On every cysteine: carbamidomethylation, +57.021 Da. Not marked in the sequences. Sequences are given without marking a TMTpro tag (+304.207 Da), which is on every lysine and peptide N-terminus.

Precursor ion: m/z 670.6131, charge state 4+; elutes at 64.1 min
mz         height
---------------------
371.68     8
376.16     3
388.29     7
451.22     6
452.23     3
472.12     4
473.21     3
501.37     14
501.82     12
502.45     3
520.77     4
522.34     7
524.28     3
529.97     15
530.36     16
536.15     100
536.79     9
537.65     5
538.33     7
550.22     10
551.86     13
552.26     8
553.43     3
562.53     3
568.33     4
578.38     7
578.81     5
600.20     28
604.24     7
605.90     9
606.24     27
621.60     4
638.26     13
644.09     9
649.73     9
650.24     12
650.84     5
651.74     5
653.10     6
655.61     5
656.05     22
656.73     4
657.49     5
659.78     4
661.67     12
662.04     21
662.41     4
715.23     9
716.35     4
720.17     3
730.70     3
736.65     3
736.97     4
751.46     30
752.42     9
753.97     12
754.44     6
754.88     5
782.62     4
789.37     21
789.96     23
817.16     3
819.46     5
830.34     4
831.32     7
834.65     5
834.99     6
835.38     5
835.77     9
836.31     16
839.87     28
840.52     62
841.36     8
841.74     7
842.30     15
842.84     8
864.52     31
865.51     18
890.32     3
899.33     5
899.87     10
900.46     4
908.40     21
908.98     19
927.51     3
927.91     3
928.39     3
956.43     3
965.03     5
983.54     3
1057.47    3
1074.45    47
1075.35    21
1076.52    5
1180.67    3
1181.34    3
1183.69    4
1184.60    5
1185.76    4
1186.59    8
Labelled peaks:
y3 472.12
y5 715.23
y6 830.34
y8 1074.45
y9 2+ 753.97
y10 2+ 789.37
y11 2+ 839.87
y12 2+ 908.40
y12 3+ 606.24
b3 638.26
b4 751.46
b5 864.52
b6 2+ 501.37
b7 2+ 551.86
b9 3+ 536.15
b12 3+ 656.05
y5 M+1 716.35
b4 M+1 752.42
b5 M+1 865.51
y8 M+1 1075.35
Top candidate: YVALIHTAKPFDNEHCR [0.99]
Modified residues: only the fixed ones | Elemental formula: C108[13C]14H189N29[15N]4O32S | Calculated monoisotopic mass: 2678.4248 Da | Precursor mass error: -0.6 ppm | Share of listed intensity explained: 42% | Bonds covered: 10 of 16 | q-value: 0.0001 | From protein: Oligopeptide ABC transporter, periplasmic oligopeptide-binding protein OppA (KY5_5630, A0A291QGG7) | Neutral mass: 2678.423 Da

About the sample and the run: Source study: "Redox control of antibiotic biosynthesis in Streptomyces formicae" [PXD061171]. organism=Streptomyces formicae. Sample conditions: material: whole-cell biomass; medium: SFM agar; time: 5 days growth. Protease for the digest: trypsin. Acquired on Orbitrap Eclipse with CID. Expect fragment mass errors of up to 0.5 m/z.